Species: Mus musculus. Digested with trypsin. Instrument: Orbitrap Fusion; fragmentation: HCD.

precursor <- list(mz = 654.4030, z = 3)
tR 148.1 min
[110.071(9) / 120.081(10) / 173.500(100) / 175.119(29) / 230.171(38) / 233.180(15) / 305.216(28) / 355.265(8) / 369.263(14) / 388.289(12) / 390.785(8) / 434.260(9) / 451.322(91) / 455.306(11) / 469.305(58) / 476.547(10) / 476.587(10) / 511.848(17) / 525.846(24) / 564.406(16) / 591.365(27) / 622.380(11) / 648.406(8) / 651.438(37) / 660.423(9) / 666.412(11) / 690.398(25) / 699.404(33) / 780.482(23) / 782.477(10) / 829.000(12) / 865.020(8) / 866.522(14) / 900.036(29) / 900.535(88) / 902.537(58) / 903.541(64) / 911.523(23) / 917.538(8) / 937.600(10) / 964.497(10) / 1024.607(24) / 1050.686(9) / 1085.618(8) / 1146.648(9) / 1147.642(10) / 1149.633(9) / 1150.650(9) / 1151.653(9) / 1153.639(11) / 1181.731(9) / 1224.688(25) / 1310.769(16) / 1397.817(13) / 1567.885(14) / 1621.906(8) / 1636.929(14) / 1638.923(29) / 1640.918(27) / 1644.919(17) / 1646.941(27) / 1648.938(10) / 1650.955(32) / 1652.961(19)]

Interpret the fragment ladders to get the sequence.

A precursor at m/z 654.4030 with charge 3+ means a neutral mass of 1960.187 Da.

y series, C-terminal end first, starting from the mass of water plus a proton (19.018):
y1 451.322: +432.304 = K(+304.21)
y2 564.406: +113.084 = L/I
y3 651.438: +87.032 = S
y4 780.482: +129.044 = E
y5 911.523: +131.041 = M
y6 1024.607: +113.084 = L/I
y8 1224.688: +200.081 = a gap that may be A + E (this step gives no order)
Gap between the last y ion and the whole peptide (MH+): 736.51 = K(+304.21) with the terminal +304.21

For the b series, read from the N-terminus and start from a proton (1.007):
b ion 937.600: +936.593 = residues left unassigned
b ion 1050.686: +113.086 = L/I
b ion 1181.731: +131.045 = M
b ion 1310.769: +129.038 = E
From the last b ion to the whole peptide (MH+, less water): 632.41 = residues left unassigned

What the steps support is [TMTpro]-K[TMTpro][200.081 Da]LMESLK[TMTpro]; they leave the rest open. Each L may be isoleucine.

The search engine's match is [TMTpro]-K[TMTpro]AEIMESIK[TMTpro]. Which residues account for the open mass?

- AE: calculated 200.080, observed 200.081
Total: 1960.185 Da calculated, 1960.187 Da from the precursor.

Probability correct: 99%
Assigned peaks: whole tag = 305.22, b1++ = 369.26, y1+ = 451.32, b3++ = 469.31, b4++ = 525.85, y2+ = 564.41, b5++ = 591.37, precursor-H2O+++ = 648.41, y3+ = 651.44, b7-H2O++ = 690.40, b7++ = 699.40, y4+ = 780.48, y5+ = 911.52, b3+ = 937.60, y6+ = 1024.61, b4+ = 1050.69, b5+ = 1181.73, y8+ = 1224.69, b6+ = 1310.77